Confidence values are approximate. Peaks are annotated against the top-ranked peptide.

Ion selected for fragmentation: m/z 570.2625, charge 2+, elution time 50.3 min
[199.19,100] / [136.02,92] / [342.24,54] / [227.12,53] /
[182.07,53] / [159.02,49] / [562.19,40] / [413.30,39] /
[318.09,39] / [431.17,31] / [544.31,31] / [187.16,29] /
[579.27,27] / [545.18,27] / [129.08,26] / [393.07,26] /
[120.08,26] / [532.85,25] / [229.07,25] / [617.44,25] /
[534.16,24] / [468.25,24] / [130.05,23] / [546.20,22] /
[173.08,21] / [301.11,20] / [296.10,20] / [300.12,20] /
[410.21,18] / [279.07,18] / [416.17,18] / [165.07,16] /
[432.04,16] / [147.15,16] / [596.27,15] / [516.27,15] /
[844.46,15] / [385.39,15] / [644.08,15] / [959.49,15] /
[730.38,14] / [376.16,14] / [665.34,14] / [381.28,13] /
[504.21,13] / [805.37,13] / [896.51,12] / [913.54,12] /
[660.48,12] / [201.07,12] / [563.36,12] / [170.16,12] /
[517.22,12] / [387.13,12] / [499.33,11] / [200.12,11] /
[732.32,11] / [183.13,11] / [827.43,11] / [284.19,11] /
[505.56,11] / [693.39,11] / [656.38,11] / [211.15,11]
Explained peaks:
| m/z | ion |
|---|---|
| 182.07 | y1 +Y |
| 296.10 | y2 +N |
| 410.21 | y3 +N |
| 596.27 | y4 +W |
| 227.12 | b2 +LL |
| 342.24 | b3 +D |
| 413.30 | b4 +A |
| 544.31 | b5 +M |
| 730.38 | b6 +W |
| 844.46 | b7 +N |
| 579.27 | y4-NH3 |
| 827.43 | b7-NH3 |
| 199.19 | a2 |
| 562.19 | p-NH3++ |
| 136.02 | immonium Y |
| 159.02 | immonium W |
Top candidate: LLDAMWNNY [very strong, 99%]
PTMs: none; Theoretical neutral mass: 1138.5117 Da; Precursor mass error: -1.1 ppm; Bond coverage: 7 of 8; From protein: Endoglucanase F (celCCF, P37698); Residues: 553-561; Species: Ruminiclostridium cellulolyticum; Measured neutral mass: 1138.510 Da; Termini: one end was not made by the enzyme; Order not fixed by the main ion series: none

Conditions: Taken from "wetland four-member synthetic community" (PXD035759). Digestion was done with trypsin. Setup: LTQ Orbitrap Elite, HCD. MS2 resolution: low (0.5 m/z tolerance).